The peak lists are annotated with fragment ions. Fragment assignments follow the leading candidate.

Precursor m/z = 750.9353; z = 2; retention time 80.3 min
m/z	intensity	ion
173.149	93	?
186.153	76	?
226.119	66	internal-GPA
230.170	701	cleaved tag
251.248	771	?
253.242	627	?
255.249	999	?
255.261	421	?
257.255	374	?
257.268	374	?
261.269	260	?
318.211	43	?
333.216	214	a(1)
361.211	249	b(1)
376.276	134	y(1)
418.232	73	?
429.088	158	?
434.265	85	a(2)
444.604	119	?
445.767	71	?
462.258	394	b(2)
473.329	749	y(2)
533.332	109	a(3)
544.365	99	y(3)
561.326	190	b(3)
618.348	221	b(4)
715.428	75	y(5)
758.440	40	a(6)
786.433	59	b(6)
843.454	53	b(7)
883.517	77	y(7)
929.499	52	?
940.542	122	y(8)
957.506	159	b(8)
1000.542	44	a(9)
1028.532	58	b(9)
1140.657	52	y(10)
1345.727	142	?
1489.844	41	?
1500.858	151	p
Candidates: {"(+229.16)-MTVGPAGNAPK(+229.16)": "99%"}
Modifications: a TMT 6/10/11-plex tag on the N-terminus and a TMT 6/10/11-plex tag on K11; Chemical formula: C60[13C]8H115N15[15N]2O18S; Mass error: +1.6 ppm; Share of listed intensity explained: 47%; Cleavages seen: 9 of 10; Species: Cyprinodon variegatus; Observed mass: 1499.856 Da; Stretches of unproven order: P5-A6

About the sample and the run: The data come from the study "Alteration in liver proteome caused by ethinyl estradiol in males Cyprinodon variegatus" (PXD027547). The sample was taken from Cyprinodon variegatus. The sample: run type: fraction series; material: liver; sex: male; TMT mix: 5 ethinyl estradiol 100 ng/L pools and 5 solvent control (DMSO) pools; time: 7 days exposure. Enzyme: trypsin. The mass spectrometer used for acquisition was LTQ Orbitrap Elite.